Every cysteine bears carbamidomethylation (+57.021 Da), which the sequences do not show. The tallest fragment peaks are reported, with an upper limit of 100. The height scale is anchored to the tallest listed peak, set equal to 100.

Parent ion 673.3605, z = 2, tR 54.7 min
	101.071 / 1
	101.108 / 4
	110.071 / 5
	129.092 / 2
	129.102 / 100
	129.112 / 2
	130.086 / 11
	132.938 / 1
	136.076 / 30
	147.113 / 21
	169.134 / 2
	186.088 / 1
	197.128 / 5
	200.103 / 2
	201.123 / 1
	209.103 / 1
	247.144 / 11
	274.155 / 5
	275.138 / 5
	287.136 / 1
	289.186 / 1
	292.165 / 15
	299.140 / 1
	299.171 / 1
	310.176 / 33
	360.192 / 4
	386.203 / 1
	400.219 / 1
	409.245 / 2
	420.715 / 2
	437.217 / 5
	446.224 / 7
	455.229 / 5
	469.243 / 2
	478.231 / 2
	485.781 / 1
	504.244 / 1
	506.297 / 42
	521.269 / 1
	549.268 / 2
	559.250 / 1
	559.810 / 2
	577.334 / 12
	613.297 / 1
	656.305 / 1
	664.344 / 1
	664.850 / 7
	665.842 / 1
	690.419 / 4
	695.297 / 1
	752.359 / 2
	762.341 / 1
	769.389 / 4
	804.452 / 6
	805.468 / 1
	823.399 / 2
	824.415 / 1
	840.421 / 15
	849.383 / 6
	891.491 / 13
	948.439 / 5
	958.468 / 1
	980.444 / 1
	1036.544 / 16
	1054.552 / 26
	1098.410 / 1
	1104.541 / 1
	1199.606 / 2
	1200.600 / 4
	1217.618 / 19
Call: KYYSNLAPVYK
P(correct): 0.99
Chemical formula: C65H96N14O17
Error: -1.0 ppm
Intensity explained: 85%
Bonds covered: 10 of 10
Observed mass: 1344.706 Da
Residues the ladder does not order: none
Marked peaks: 129.10 = y1-H2O, 506.30 = y4, 310.18 = y2, 136.08 = Imm-Y, 1054.55 = y9, 147.11 = y1, 1217.62 = y10, 1036.54 = b9, 292.17 = b2, 840.42 = b7, 891.49 = y8, 577.33 = y5, 130.09 = y1-NH3, 664.85 = parent-NH3^2+, 804.45 = y7, 197.13 = int. PV, 275.14 = b2-NH3, 455.23 = b3, 437.22 = b3-H2O, 274.16 = b2-H2O, 360.19 = int. PVY, 1200.60 = y10-NH3, 690.42 = y6, 101.11 = a1, 769.39 = b6, 823.40 = b7-NH3, 752.36 = b6-NH3, 1199.61 = b10, 420.72 = b7^2+, 469.24 = b8^2+, 409.25 = y3, 169.13 = int. PV-CO, 478.23 = int. YSNL, 386.20 = int. SNLA, 299.17 = int. NLA, 656.31 = b5

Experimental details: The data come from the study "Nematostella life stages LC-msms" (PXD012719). Sample species: Nematostella vectensis. Digestion enzyme: trypsin. Note that the data were acquired on Q Exactive with HCD fragmentation.